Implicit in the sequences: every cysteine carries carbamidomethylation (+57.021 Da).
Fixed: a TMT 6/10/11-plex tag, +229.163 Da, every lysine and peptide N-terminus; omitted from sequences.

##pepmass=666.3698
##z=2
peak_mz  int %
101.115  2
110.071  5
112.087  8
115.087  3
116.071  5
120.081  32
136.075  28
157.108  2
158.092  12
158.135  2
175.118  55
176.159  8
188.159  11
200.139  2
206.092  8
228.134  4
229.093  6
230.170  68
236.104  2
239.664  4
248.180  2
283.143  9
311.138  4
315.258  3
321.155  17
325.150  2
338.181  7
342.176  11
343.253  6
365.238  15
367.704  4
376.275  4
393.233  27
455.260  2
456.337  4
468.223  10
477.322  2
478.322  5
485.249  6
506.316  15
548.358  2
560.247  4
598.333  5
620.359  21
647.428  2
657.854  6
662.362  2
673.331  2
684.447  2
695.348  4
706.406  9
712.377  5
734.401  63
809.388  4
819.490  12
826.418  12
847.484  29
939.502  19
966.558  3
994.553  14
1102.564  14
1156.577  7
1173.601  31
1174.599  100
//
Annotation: 175.118 [y1 +R], 338.181 [y2 +Y], 485.249 [y3 +F], 598.333 [y4 +I], 712.377 [y5 +N], 826.418 [y6 +N], 939.502 [y7 +I], 393.233 [b1 +Y], 506.316 [b2 +I], 620.359 [b3 +N], 734.401 [b4 +N], 847.484 [b5 +I], 994.553 [b6 +F], 157.108 [y1-H2O], 158.092 [y1-NH3], 321.155 [y2-NH3], 468.223 [y3-NH3], 695.348 [y5-NH3], 809.388 [y6-NH3], 365.238 [a1], 478.322 [a2], 706.406 [a4], 819.490 [a5], 966.558 [a6], 657.854 [parent-NH3²⁺], 200.139 [IN-CO internal], 228.134 [IN internal], 229.093 [NN internal], 283.143 [FY-CO internal], 311.138 [FY internal], 342.176 [INN internal], 455.260 [INNI internal], 112.087 [R-NH3 immonium], 120.081 [F immonium], 136.075 [Y immonium], 230.170 [tag ion]
Top hit: YINNIFYR, 99%
Modified residues: only the fixed ones
Backbone bonds with an ion: 7 of 7
Source protein: Serine/threonine protein phosphatase 2A regulatory subunit (NEMVEDRAFT_v1g220177, A7SZY8)
Residues: 192-199
Species: Nematostella vectensis

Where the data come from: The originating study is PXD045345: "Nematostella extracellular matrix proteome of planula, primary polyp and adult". Sample from Nematostella vectensis. Sample details: material: decellularized mesoglea (extracellular matrix). Proteins were subjected to digestion with trypsin. Acquired on Q Exactive.